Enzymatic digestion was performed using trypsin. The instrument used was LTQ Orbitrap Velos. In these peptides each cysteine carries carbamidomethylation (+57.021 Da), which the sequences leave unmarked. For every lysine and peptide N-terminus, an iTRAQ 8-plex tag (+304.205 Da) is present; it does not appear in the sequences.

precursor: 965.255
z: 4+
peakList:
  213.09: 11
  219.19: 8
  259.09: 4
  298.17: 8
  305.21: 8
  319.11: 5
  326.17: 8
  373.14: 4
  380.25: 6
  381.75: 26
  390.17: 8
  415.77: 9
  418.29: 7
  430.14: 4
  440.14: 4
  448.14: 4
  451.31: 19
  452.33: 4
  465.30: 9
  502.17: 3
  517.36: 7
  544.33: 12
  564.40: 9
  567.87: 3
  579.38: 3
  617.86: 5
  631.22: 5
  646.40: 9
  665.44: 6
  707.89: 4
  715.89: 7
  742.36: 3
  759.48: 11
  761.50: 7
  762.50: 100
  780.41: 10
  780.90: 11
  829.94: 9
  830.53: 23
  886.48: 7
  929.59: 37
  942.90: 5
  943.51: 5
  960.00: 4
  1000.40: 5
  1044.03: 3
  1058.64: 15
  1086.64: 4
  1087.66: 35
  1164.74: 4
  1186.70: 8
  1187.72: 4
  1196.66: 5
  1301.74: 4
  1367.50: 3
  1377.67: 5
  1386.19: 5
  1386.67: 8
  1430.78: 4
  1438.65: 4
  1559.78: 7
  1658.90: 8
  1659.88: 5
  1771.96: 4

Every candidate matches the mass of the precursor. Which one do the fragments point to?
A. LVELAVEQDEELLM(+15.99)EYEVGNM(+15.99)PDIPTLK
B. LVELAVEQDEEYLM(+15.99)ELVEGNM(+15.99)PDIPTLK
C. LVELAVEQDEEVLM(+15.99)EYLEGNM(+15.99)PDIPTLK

C
Per candidate, the matched b and y ions number 18 for A, 18 for B and 21 for C.

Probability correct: 99%
Fragment annotation: 213.09 (int PD), 259.09 (int EE), 305.21 (whole tag), 319.11 (int GNM(+15.99)), 326.17 (int PDI), 373.14 (int EQD), 381.75 (y4^2), 390.17 (int LM(+15.99)E), 418.29 (b1), 440.14 (int M(+15.99)EY), 451.31 (y1), 502.17 (int EQDE), 517.36 (b2), 544.33 (y7^2), 564.40 (y2), 617.86 (y8^2), 646.40 (b3), 665.44 (y3), 759.48 (b4), 762.50 (y4), 830.53 (b5), 929.59 (b6), 1044.03 (y15^2), 1058.64 (b7), 1087.66 (y7), 1186.70 (b8), 1301.74 (b9), 1430.78 (b10), 1559.78 (b11), 1658.90 (b12), 1771.96 (b13)